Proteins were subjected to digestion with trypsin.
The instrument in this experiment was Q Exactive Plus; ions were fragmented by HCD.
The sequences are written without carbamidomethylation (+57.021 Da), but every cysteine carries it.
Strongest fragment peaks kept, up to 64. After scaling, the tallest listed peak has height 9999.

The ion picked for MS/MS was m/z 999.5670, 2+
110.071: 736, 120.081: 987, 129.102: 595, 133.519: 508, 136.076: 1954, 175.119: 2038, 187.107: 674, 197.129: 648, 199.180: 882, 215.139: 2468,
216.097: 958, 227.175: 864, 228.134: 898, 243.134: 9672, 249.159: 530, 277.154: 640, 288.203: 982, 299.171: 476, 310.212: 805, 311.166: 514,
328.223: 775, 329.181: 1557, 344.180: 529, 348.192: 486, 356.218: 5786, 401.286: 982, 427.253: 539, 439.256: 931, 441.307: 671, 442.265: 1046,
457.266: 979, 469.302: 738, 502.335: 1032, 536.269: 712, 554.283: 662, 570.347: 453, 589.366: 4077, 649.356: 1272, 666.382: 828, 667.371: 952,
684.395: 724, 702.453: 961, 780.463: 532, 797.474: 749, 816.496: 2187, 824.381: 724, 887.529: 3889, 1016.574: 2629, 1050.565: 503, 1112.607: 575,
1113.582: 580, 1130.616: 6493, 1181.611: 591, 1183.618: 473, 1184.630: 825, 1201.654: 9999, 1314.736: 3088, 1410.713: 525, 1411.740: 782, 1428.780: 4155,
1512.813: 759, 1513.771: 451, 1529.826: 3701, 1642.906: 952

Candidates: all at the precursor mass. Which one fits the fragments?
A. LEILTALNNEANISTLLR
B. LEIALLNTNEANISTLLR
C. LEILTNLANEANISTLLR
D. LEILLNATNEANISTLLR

The answer is C, LEILTNLANEANISTLLR.

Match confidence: secure, 99%
Annotated peaks: y(1) 175.119, IL-CO internal 199.180, a(2) 215.139, TN internal 216.097, IL internal 227.175, NL internal 228.134, b(2) 243.134, y(2) 288.203, NLA internal 299.171, a(3) 328.223, LTN internal 329.181, b(3) 356.218, y(3) 401.286, a(4) 441.307, ILTN internal 442.265, EILT internal 457.266, b(4) 469.302, y(4) 502.335, b(5) 570.347, y(5) 589.366, y(12)-NH3^2 649.356, b(6)-H2O 666.382, b(6)-NH3 667.371, b(6) 684.395, y(6) 702.453, b(7) 797.474, y(7) 816.496, y(8) 887.529, y(9) 1016.574, y(10)-H2O 1112.607, y(10)-NH3 1113.582, y(10) 1130.616, y(11)-NH3 1184.630, y(11) 1201.654, y(12) 1314.736, y(13) 1428.780, y(14)-NH3 1512.813, y(14) 1529.826, y(15) 1642.906